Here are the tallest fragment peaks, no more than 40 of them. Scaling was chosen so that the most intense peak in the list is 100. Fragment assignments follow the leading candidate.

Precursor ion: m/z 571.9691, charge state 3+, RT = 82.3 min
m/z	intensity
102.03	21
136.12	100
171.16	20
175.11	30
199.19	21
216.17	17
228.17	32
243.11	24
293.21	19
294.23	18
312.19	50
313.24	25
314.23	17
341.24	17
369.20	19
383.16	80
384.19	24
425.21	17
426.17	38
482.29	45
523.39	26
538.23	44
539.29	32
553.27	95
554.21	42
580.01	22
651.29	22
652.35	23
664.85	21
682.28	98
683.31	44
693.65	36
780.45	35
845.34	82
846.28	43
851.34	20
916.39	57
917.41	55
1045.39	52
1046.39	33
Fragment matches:
y1	175.11
y2	312.19
y3	383.16
y4	482.29
y5	553.27
y6	682.28
y7	845.34
y8	916.39
y9	1045.39
y9^2+	523.39
y10^2+	580.01
y12^2+	664.85
y13^2+	693.65
b2	216.17
b4-NH3	369.20
b5-H2O	425.21
b6-H2O	538.23
b7-H2O	651.29
b7-NH3	652.35
b9-H2O	851.34
b9-H2O^2+ or b5-NH3	426.17
immonium Y	136.12
y3 iso1	384.19
y5 iso1	554.21
y6 iso1	683.31
y7 iso1	846.28
y9 iso1	1046.39
Interpretation: QSLGGLIEAYEAVAHR
Match confidence: 99%
Alternative assignments: nothing close
Mods: none; Molecular formula: C75H120N22O24; Calculated monoisotopic mass: 1712.8846 Da; Precursor error: +0.5 ppm; Cleavages seen: 13 of 15

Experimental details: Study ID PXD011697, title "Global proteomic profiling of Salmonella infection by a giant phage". Derived from Salmonella phage SPN3US. Experimental condition: material: cells; medium: M9CA medium with glucose. The protease here was trypsin. The instrument used was Orbitrap Fusion Lumos. Low-resolution MS/MS; allow 0.5 m/z on fragment masses.